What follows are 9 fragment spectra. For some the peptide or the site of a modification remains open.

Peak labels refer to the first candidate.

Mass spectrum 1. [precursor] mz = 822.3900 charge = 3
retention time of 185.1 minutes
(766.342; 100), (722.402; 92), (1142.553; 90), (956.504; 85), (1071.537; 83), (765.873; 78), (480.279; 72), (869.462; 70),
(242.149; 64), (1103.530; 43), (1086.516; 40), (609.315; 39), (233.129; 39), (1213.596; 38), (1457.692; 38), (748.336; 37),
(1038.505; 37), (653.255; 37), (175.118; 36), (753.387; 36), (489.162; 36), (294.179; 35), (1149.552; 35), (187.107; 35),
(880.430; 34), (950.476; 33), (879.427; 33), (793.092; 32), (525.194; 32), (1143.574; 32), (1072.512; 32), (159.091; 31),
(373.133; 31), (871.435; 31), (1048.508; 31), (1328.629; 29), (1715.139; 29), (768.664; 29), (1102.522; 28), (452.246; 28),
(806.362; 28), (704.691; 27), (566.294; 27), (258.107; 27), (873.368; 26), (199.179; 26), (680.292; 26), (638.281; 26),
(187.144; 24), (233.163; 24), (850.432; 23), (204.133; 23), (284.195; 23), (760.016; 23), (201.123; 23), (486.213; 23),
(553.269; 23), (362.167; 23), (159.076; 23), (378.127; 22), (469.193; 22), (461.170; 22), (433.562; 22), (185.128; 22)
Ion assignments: 258.11 is internal-DAA, 294.18 is y2, 373.13 is internal-QED, 378.13 is internal-DDF, 480.28 is y4, 486.21 is internal-LQED, 489.16 is b4-NH3, 525.19 is internal-DDFF, 609.32 is y5, 653.26 is b5, 722.40 is y6, 748.34 is b6-H2O, 766.34 is b6, 869.46 is y7, 879.43 is b7, 880.43 is b7 iso1, 956.50 is y8, 1071.54 is y9, 1102.52 is y19-NH3(2+), 1142.55 is y10, 1213.60 is y11, 1328.63 is y12, 1457.69 is y13
Plausible peptides:
  QDDFFILQEDAADSFLESVFK via the M+1 peak, 0.90
Calculated monoisotopic mass: 2463.1482 Da
Intensity explained: 47%
Backbone bonds with an ion: 14 of 20

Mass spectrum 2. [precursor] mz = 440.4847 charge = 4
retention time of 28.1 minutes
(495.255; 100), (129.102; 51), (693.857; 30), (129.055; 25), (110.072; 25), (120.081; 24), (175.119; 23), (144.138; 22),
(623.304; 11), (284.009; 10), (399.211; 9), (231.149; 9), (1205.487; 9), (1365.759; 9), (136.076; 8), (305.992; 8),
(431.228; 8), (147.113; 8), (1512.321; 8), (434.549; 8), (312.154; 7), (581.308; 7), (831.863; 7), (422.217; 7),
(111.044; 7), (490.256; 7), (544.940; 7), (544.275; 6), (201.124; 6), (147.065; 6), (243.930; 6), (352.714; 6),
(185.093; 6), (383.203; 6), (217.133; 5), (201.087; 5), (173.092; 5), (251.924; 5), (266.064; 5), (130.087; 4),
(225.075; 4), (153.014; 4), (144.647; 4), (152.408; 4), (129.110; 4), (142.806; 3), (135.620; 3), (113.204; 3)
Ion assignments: 110.07 is immonium H, 120.08 is immonium F, 175.12 is y1, 312.15 is y5(2+), 399.21 is y3, 495.26 is y13(3+), 544.28 is y14(3+), 623.30 is y5, 693.86 is y12(2+)
Plausible peptides:
  KFPPRGPNLESHSHR, 0.90
Calculated monoisotopic mass: 1757.9074 Da
Intensity explained: 43%
Backbone bonds with an ion: 6 of 14

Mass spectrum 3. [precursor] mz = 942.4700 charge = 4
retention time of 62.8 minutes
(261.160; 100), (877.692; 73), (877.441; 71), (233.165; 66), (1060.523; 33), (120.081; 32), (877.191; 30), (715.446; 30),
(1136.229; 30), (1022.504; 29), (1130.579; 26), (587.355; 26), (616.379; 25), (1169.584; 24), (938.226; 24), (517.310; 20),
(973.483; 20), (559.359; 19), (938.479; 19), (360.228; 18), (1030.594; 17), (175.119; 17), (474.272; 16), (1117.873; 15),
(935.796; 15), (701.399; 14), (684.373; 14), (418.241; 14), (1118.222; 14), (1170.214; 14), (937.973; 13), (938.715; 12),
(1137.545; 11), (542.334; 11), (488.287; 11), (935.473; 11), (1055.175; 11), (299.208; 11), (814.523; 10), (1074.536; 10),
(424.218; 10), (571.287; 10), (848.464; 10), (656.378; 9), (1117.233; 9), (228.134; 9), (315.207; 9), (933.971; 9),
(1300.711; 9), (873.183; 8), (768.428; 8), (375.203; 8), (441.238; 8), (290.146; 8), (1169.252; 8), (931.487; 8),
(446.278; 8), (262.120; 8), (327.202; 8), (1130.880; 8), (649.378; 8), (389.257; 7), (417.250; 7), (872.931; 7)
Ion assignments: 120.08 is immonium F, 175.12 is y1, 228.13 is internal-LN, 233.17 is a2, 261.16 is b2, 262.12 is internal-NF, 290.15 is y2, 327.20 is internal-VGGL, 360.23 is b3, 375.20 is internal-LNF, 389.26 is a4, 417.25 is b4, 418.24 is y3, 446.28 is a5, 474.27 is b5, 517.31 is y4, 559.36 is a6, 587.36 is b6, 616.38 is y5, 649.38 is y12(2+), 684.37 is b7-NH3, 701.40 is b7, 715.45 is y6, 814.52 is y7, 848.46 is b8, 935.47 is y25(3+), 937.97 is precursor-H2O(4+), 938.23 is precursor-H2O(4+) iso1, 938.48 is precursor-H2O(4+) iso2, 1030.59 is y9, 1130.58 is y20(2+), 1169.58 is y32(3+)
Plausible peptides:
  LFVGGLNFN[Deamidated]TDEQALEDHFSSFGPISEVVVVKDR, 0.55
  LFVGGLNFNTDEQ[Deamidated]ALEDHFSSFGPISEVVVVKDR, 0.40
The site of the modification is ambiguous.

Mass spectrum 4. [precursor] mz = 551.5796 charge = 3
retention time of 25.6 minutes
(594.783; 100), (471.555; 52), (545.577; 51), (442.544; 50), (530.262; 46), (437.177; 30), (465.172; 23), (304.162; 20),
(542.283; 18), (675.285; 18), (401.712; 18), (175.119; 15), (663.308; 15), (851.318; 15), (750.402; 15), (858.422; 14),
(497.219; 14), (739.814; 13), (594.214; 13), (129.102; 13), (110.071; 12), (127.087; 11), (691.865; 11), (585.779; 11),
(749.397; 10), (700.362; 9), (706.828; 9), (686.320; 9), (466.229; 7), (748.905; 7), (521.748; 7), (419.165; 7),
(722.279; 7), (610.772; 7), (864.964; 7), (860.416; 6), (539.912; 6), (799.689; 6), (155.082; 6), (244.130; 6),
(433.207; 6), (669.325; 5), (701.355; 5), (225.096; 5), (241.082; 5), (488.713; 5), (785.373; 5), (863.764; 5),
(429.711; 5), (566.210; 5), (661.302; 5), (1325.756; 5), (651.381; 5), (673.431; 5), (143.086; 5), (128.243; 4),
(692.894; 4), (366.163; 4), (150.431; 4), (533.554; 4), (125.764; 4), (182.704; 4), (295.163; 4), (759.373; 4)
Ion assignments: 110.07 is immonium H, 175.12 is y1, 225.10 is internal-SH, 241.08 is b2, 304.16 is y2, 401.71 is y6(2+), 433.21 is y3, 437.18 is a4, 442.54 is y10(3+), 465.17 is b4, 466.23 is y7(2+), 471.56 is y11(3+), 521.75 is y8-NH3(2+), 530.26 is y8(2+), 545.58 is precursor-H2O(3+), 585.78 is y9-H2O(2+), 594.21 is b5, 594.78 is y9(2+), 610.77 is b10(2+), 663.31 is y10(2+), 675.29 is b11(2+), 686.32 is y5-NH3, 706.83 is y11(2+), 722.28 is b6, 739.81 is b12(2+), 851.32 is b7
Plausible peptides:
  [Gln->pyro-Glu]-QESHEQEVNREER, 0.99
Calculated monoisotopic mass: 1651.7186 Da
Intensity explained: 68%
Backbone bonds with an ion: 9 of 12

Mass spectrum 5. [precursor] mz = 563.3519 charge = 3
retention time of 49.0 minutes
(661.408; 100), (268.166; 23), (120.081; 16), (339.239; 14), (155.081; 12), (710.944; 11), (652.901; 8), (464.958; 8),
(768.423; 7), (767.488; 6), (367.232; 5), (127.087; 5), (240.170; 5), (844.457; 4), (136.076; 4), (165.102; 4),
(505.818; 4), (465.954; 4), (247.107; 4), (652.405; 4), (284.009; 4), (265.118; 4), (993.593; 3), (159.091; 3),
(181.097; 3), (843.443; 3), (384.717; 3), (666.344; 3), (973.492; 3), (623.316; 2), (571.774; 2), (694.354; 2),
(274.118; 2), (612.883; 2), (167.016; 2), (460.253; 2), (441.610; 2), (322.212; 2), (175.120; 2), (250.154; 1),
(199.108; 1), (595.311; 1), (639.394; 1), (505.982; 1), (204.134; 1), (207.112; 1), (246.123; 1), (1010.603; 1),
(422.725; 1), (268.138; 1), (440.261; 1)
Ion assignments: 120.08 is immonium F, 127.09 is a2, 155.08 is b2, 175.12 is y1, 181.10 is internal-PT-H2O, 199.11 is internal-PT, 240.17 is a3, 250.15 is b3-H2O, 268.17 is b3, 339.24 is a4, 367.23 is b4, 505.82 is y8(2+), 612.88 is y10(2+), 652.41 is y11-H2O(2+), 652.90 is y11-NH3(2+), 661.41 is y11(2+), 710.94 is y12(2+), 767.49 is y13(2+), 993.59 is y8-NH3
Plausible peptides:
  GPLVPTLPFPLRKPR, 0.90
Calculated monoisotopic mass: 1687.0297 Da
Intensity explained: 72%
Backbone bonds with an ion: 6 of 14

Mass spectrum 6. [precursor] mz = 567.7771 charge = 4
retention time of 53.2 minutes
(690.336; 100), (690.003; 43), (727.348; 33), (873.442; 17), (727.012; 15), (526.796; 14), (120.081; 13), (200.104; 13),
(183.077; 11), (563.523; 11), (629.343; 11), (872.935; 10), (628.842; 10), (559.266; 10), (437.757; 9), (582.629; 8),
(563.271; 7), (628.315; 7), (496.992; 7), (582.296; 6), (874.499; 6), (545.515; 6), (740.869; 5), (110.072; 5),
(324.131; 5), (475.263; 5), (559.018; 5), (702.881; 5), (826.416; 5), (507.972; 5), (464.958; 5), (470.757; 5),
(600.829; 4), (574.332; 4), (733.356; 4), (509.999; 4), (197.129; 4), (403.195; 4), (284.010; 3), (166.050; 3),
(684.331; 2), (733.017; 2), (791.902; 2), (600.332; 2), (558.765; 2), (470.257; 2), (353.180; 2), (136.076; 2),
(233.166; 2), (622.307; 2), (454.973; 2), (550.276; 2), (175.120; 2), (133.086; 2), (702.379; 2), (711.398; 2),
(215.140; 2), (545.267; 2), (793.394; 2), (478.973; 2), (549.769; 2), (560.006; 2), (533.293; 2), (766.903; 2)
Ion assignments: 110.07 is immonium H, 120.08 is immonium F, 175.12 is y1, 183.08 is b2-NH3, 200.10 is b2, 324.13 is internal-GEH, 470.26 is y8(2+), 470.76 is y8(2+) iso1, 475.26 is y4, 526.80 is y9(2+), 549.77 is y19(4+), 563.27 is precursor-NH3(4+), 563.52 is precursor-NH3(4+) iso1, 574.33 is y5, 582.30 is y15(3+), 582.63 is y15(3+) iso1, 600.33 is y10(2+), 600.83 is y10(2+) iso1, 628.84 is y11(2+), 629.34 is y11(2+) iso1, 690.00 is y18(3+), 690.34 is y18(3+) iso1, 702.38 is y12(2+), 702.88 is y12(2+) iso1, 711.40 is y6, 766.90 is y13(2+), 826.42 is y7, 872.94 is y15(2+), 873.44 is y15(2+) iso1
Plausible peptides:
  AQGEHPDEFGFLLDHVQTAR via the M+1 peak, 0.90
Calculated monoisotopic mass: 2266.0767 Da
Intensity explained: 66%
Backbone bonds with an ion: 14 of 19

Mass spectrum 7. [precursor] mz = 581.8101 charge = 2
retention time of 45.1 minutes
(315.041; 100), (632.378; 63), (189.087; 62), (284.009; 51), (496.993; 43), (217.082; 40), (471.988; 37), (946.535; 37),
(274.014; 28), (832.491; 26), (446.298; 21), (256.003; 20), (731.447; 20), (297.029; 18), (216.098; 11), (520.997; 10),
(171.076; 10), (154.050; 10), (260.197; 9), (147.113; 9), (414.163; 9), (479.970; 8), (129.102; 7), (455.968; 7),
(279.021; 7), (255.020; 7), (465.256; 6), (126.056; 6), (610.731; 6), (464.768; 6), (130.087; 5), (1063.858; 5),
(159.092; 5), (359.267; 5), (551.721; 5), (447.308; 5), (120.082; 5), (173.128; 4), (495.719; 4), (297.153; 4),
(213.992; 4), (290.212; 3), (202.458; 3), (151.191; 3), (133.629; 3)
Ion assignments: 129.10 is y1-H2O, 130.09 is y1-NH3, 147.11 is y1, 159.09 is immonium W, 189.09 is a2, 216.10 is internal-NT, 217.08 is b2, 260.20 is y2, 359.27 is y3, 414.16 is b4-H2O, 446.30 is y4, 464.77 is y8-H2O(2+), 465.26 is y8-NH3(2+), 632.38 is y5, 731.45 is y6, 832.49 is y7, 946.54 is y8
Plausible peptides:
  SQ[Deamidated]NTVWSVIK, 0.99
Calculated monoisotopic mass: 1161.6030 Da
Intensity explained: 45%
Backbone bonds with an ion: 8 of 9

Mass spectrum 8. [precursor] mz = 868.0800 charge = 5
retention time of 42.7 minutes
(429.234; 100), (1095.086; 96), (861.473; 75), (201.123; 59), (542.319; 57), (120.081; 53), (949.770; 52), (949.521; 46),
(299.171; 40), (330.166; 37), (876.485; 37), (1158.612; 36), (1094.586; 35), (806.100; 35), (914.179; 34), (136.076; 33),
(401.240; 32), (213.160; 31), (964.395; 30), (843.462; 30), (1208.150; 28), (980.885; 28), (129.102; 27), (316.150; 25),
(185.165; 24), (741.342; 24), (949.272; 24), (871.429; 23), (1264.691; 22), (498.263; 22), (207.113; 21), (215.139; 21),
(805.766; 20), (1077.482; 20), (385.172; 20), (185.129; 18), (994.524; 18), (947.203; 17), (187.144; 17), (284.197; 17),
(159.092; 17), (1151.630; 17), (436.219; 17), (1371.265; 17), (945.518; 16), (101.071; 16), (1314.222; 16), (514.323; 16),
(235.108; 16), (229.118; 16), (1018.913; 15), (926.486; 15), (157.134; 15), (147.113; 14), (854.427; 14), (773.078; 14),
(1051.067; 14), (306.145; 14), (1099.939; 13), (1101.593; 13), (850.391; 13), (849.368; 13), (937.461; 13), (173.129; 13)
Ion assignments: 120.08 is immonium F, 136.08 is immonium Y, 157.13 is internal-AI-CO, 159.09 is immonium W, 173.13 is internal-TV-CO, 185.13 is internal-AI, 185.17 is internal-VI-CO, 187.14 is a2, 201.12 is internal-TV, 207.11 is internal-FS-CO, 213.16 is internal-VI, 215.14 is b2, 235.11 is internal-FS, 299.17 is internal-AIN, 316.15 is internal-TDV, 330.17 is b3, 385.17 is internal-PSEA, 401.24 is a4, 429.23 is b4, 514.32 is a5, 542.32 is b5, 805.77 is y20(3+), 806.10 is y20(3+) iso1, 843.46 is y21(3+), 876.49 is y22(3+), 914.18 is y23(3+), 926.49 is b9, 947.20 is y24(3+), 980.89 is y25(3+), 994.52 is y16(2+), 1051.07 is y17(2+), 1101.59 is y18(2+), 1158.61 is y19(2+), 1208.15 is y20(2+), 1264.69 is y21(2+), 1314.22 is y22(2+)
Plausible peptides:
  ITDVIPSEAINELTVLVLVNTIYFKGLWKSKFSPENTR via the M+1 peak, 0.80
  ITDVIPSEAIN[Deamidated]ELTVLVLVNTIYFKGLWKSKFSPENTR, 0.10

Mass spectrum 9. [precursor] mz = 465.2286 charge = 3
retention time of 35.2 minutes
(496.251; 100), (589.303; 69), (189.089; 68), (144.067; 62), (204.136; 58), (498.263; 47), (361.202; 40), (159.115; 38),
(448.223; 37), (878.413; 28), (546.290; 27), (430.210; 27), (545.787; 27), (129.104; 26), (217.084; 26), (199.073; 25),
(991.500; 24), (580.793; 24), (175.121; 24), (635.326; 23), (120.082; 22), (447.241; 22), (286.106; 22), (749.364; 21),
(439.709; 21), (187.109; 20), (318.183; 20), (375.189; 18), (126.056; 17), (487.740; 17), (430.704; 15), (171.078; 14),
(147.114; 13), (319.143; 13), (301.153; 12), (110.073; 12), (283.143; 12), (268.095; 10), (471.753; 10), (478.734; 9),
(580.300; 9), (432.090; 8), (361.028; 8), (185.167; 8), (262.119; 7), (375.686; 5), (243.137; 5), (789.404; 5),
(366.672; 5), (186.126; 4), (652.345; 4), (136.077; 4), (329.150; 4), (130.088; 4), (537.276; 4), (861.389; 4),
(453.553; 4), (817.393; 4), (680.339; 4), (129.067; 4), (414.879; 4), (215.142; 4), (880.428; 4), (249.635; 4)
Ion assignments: 110.07 is immonium H, 159.12 is internal-SV-CO, 175.12 is y1, 187.11 is internal-SV, 189.09 is a2, 199.07 is b2-H2O, 215.14 is internal-LE-CO, 217.08 is b2, 243.14 is internal-LE, 249.64 is y3(2+), 286.11 is b3-H2O, 361.20 is y2, 366.67 is y5-NH3(2+), 375.19 is y5(2+), 430.70 is y6-H2O(2+), 439.71 is y6(2+), 487.74 is y7-NH3(2+), 496.25 is y7(2+), 498.26 is y3, 537.28 is y8-NH3(2+), 545.79 is y8(2+), 546.29 is y8(2+) iso1, 580.30 is y9-H2O(2+), 580.79 is y9-NH3(2+), 589.30 is y9(2+), 635.33 is y4, 749.36 is y5, 861.39 is y6-NH3, 878.41 is y6, 991.50 is y7
Plausible peptides:
  N[Deamidated]TSVLENHHWR, 0.99
Calculated monoisotopic mass: 1392.6535 Da
Intensity explained: 62%
Backbone bonds with an ion: 9 of 10

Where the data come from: The sample under study is from Homo sapiens. Digest: trypsin. Which fragmentation method? HCD.